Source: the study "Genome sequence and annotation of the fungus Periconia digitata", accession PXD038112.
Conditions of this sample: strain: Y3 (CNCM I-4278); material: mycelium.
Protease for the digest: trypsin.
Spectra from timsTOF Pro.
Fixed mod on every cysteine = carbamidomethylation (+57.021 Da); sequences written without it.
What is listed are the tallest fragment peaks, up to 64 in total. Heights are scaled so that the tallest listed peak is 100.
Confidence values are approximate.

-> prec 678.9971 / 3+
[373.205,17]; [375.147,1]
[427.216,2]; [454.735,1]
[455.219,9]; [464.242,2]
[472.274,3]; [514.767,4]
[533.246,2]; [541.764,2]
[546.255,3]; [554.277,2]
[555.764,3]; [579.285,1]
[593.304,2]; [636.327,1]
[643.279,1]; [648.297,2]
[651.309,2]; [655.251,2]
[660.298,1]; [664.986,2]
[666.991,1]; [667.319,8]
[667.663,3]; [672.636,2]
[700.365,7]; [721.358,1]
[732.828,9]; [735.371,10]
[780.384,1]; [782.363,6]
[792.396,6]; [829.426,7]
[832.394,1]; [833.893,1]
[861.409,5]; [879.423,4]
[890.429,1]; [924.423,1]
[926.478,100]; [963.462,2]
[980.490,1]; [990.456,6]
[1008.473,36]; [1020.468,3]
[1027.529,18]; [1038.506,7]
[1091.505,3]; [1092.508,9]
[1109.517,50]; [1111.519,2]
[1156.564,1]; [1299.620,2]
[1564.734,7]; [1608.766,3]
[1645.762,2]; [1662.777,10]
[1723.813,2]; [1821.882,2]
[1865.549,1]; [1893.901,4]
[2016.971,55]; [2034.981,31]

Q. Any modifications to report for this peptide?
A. No, nothing to report.

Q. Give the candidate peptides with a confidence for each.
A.
1) AAAVHEGVGSETPEEVVPEK: 99%

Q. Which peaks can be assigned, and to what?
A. 373.205 y3 | 472.274 y4 | 829.426 y7 | 926.478 y8 | 1027.529 y9 | 1156.564 y10 | 1821.882 y17 | 579.285 b6 | 735.371 b8 | 792.396 b9 | 879.423 b10 | 1008.473 b11 | 1109.517 b12 | 732.828 b15²⁺ | 782.363 b16²⁺ | 1662.777 b17 | 454.735 y8-H2O²⁺ | 861.409 b10-H2O | 990.456 b11-H2O | 1091.505 b12-H2O | 546.255 b12-H2O²⁺ | 2034.981 parent | 375.147 internal GSET | 554.277 internal PEEVV

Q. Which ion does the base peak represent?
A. The m/z 926.478 peak is y8, meaning the last 8 residues (PEEVVPEK), charge 1+.

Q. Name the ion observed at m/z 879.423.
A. For m/z 879.423, the assignment is b10: the first 10 residues (AAAVHEGVGS), charge 1+.

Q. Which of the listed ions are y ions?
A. y3, y4, y7, y8, y9, y10 and y17.